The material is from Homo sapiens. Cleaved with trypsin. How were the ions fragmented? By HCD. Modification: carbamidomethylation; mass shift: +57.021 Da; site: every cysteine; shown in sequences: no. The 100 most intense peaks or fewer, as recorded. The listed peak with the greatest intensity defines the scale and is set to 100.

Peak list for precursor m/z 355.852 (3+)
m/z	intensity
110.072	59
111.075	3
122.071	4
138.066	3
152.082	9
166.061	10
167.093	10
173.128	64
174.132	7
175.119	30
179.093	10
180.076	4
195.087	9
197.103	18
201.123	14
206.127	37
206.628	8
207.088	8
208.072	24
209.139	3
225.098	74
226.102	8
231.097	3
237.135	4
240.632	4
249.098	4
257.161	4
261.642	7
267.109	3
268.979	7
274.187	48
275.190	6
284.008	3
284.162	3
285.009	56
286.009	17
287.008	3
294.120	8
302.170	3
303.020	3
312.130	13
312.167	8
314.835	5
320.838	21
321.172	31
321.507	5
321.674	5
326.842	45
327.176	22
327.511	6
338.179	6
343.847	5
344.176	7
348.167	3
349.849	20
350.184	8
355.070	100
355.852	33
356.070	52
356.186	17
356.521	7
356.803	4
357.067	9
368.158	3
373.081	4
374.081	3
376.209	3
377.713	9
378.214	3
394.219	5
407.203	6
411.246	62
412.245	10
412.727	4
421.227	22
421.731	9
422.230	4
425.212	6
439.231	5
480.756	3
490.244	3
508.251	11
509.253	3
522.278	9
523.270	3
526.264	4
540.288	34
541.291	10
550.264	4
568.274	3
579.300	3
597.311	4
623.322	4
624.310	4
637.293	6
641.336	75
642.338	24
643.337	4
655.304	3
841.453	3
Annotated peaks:
  175.119 y1 +R
  274.187 y2 +V
  411.246 y3 +H
  206.127 y3(2+)
  540.288 y4 +E
  641.336 y5 +T
  321.172 y5(2+)
  377.713 y6(2+) +L
  841.453 y7 +S
  421.227 y7(2+)
  326.842 y8(3+) +H
  225.098 b2 +SH
  312.130 b3 +S
  425.212 b4 +L
  526.264 b5 +T
  655.304 b6 +E
  257.161 y2-NH3
  394.219 y3-NH3
  522.278 y4-H2O
  261.642 y4-H2O(2+)
  623.322 y5-H2O
  624.310 y5-NH3
  312.167 y5-H2O(2+)
  480.756 y8-H2O(2+)
  207.088 b2-H2O
  294.120 b3-H2O
  407.203 b4-H2O
  508.251 b5-H2O
  637.293 b6-H2O
  197.103 a2
  349.849 precursor-H2O(3+)
  355.852 precursor(3+)
  173.128 internal-SL-CO
  201.123 internal-SL
  209.139 internal-HV-CO
  231.097 internal-TE
  237.135 internal-HV
  249.098 internal-EH-H2O
  267.109 internal-EH
  284.162 internal-SLT-H2O
  302.170 internal-SLT
  368.158 internal-TEH
  439.231 internal-HSLT
  110.072 imm(H)
  111.075 imm(H)+i
  174.132 internal-SL-CO+i
  206.628 y3(2+)+i
  226.102 b2+i
  275.190 y2+i
  321.674 y5(2+)+i
  327.176 y8(3+)+i
  327.511 y8(3+)+2i
  350.184 precursor-H2O(3+)+i
  356.186 precursor(3+)+i
  356.521 precursor(3+)+2i
  378.214 y6(2+)+i
  412.245 y3+i
  421.731 y7(2+)+i
  422.230 y7(2+)+2i
  509.253 b5-H2O+i
  541.291 y4+i
  642.338 y5+i
  643.337 y5+2i
Peptide matches: {"SHSLTEHVR": "very strong, 99%"}
PTMs: none | Formula: C44H72N16O15 | Theoretical neutral mass: 1064.5363 Da | Share of listed intensity explained: 70% | Bond coverage: 8 of 8 | Protein match: Zinc finger protein 556 (ZNF556, Q9HAH1) | Species: Homo sapiens | Neutral mass: 1064.534 Da